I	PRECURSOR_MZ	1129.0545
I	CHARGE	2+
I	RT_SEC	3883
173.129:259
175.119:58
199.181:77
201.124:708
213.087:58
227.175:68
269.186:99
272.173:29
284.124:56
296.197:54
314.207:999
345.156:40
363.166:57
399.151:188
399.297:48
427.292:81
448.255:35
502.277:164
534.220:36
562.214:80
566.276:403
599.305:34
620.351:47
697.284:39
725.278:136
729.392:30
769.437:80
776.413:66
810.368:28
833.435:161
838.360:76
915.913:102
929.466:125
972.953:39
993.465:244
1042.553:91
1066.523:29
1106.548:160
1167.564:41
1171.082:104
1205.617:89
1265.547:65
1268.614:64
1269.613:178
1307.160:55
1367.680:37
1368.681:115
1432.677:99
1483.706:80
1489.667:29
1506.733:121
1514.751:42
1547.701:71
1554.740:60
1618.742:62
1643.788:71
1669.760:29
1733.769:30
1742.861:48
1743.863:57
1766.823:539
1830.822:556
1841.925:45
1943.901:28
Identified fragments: y1+ +R at 175.119 | y4+ +PFM[+15.9949] at 566.276 | y6+ +PI at 776.413 | y7+ +G at 833.435 | y8+ +C[+57.0215] at 993.465 | y9+ +I at 1106.548 | y10+ +Y at 1269.613 | y11+ +Y at 1432.677 | y12+ +D at 1547.701 | y13+ +A at 1618.742 | y14+ +D at 1733.769 | y15+ +P at 1830.822 | y15++ at 915.913 | y16+ +L at 1943.901 | b2+ +SI at 201.124 | b3+ +L at 314.207 | b4+ +L at 427.292 | y4-CH4SO+ at 502.277 | y7-CH4SO+ at 769.437 | y8-CH4SO+ at 929.466 | y9-CH4SO+ at 1042.553 | y10-CH4SO+ at 1205.617 | y11-CH4SO+ at 1368.681 | y12-CH4SO+ at 1483.706 | y13-CH4SO+ at 1554.740 | y14-CH4SO+ at 1669.760 | y15-CH4SO+ at 1766.823 | b3-H2O+ at 296.197 | a2+ at 173.129 | a4+ at 399.297 | internal IL-CO at 199.181 | internal PD at 213.087 | internal IL at 227.175 | internal PDA at 284.124 | internal PDAD at 399.151 | internal PDADY at 562.214 | internal PDADYY at 725.278
Candidates:
1) SILLPDADYYIC[+57.0215]GPIPFM[+15.9949]R, 0.99
Modified residues: carbamidomethylation on C12 and oxidation on M18
Elemental formula: C104H157N23O29S2
Theoretical neutral mass: 2256.0959 Da
Explained intensity: 82%
Backbone bonds with an ion: 14 of 18
Protein match: Flavohemoprotein (hmp, P39662)
Taxon: Cupriavidus necator
Stretches of unproven order: S1-I2, P14-I15, P16-M18

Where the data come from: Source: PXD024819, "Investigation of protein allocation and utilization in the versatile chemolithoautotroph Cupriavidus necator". The sample comes from Cupriavidus necator H16. Sample details: strain: H16 (DSM 428); genome: GCA_000009285.2; material: whole cells; setting: chemostat steady state; medium: minimal medium, ammonium limitation (fructose carbon source); dilution rate: 0.20 per hour. Proteins were cut into peptides with trypsin. Fragmentation by HCD; spectra measured on Q Exactive HF.